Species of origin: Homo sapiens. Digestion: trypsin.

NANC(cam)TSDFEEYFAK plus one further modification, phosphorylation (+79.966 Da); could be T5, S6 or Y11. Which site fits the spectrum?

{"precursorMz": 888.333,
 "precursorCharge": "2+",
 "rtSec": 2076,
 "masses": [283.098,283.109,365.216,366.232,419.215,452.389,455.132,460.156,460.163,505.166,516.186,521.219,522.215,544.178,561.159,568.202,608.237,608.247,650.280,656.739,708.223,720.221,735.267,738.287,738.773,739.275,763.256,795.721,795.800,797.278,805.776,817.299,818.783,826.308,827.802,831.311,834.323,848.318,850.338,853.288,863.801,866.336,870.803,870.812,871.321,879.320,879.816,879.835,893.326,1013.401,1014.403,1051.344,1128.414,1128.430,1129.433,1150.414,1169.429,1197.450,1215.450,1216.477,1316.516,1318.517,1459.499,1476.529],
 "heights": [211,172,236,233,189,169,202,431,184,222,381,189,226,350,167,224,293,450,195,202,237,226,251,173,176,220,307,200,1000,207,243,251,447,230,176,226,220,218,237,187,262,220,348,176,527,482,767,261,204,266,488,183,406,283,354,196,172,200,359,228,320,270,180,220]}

NANC(cam)TSDFEEY(ph)FAK, with Y11 as the site. It is Y11, and not S6, that fits y4+ at 608.247, b7+ at 763.256 and y8+ at 1128.430. Y11 accounts for y4+ at 608.247, b7+ at 763.256 and y9+ at 1215.450, which T5 cannot do.

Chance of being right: 99%
Fragment assignments: y3+ at 365.216, y4+ at 608.247, y6+ at 866.336, y7+ at 1013.401, y8+ at 1128.430, y9+ at 1215.450, y9++ at 608.237, y10+ at 1316.516, y11+ at 1476.529, y11++ at 738.773, y12++ at 795.800, y13++ at 831.311, b4+ at 460.163, b7+ at 763.256, y6-H2O+ at 848.318, y9-H2O+ at 1197.450, y11-NH3+ at 1459.499, b3-NH3+ at 283.109, b5-NH3+ at 544.178, b8-NH3+ at 893.326, b10-H2O+ at 1150.414, precursor-H2O++ at 879.320, precursor-NH3++ at 879.816, y11++ iso1 at 739.275, y8+ iso1 at 1129.433